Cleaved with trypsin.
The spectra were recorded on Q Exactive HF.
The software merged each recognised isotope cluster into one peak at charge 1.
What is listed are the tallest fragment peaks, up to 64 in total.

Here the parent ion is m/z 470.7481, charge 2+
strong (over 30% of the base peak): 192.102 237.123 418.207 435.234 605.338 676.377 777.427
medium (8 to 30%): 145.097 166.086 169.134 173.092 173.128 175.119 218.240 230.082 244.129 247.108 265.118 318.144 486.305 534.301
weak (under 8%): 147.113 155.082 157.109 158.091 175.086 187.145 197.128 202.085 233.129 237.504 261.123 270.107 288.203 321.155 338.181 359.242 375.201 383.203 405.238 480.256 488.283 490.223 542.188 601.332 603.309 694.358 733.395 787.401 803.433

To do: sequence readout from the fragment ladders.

From precursor m/z 470.7481 and charge 2+, the neutral mass comes to 939.482 Da.

y series, read from the C-terminus, starting from water plus a proton (19.018):
y1 175.119: +156.101 = R
y2 338.181: +163.062 = Y
y3 435.234: +97.053 = P
y4 534.301: +99.067 = V
y5 605.338: +71.037 = A
y6 676.377: +71.039 = A
y7 777.427: +101.050 = T
End of the y ladder to MH+: 163.06 = Y

b series (read from the N-terminus; start 1.007, a proton):
b2 265.118: +264.111 = possibly T + Y
b ion 603.309: +338.191 = an open gap
What remains between the final b ion and the whole peptide (MH+, less water)? 319.17 = possibly R + Y

The matched peptide reads YTAAVPYR and has a calculated mass of 939.481 Da.

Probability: 0.99
Fragment annotation:
y1	175.119
y2	338.181
y3	435.234
y4	534.301
y5	605.338
y6	676.377
y7	777.427
b2	265.118
b6	603.309
y1-H2O	157.109
y1-NH3	158.091
y2-NH3	321.155
y3-NH3	418.207
b2-H2O	247.108
b3-H2O	318.144
a2	237.123
internal TA-CO	145.097
internal TA-H2O	155.082
internal VP-CO	169.134
internal TA	173.092
internal VP	197.128
internal PY-CO	233.129
internal TAA	244.129
internal PY	261.123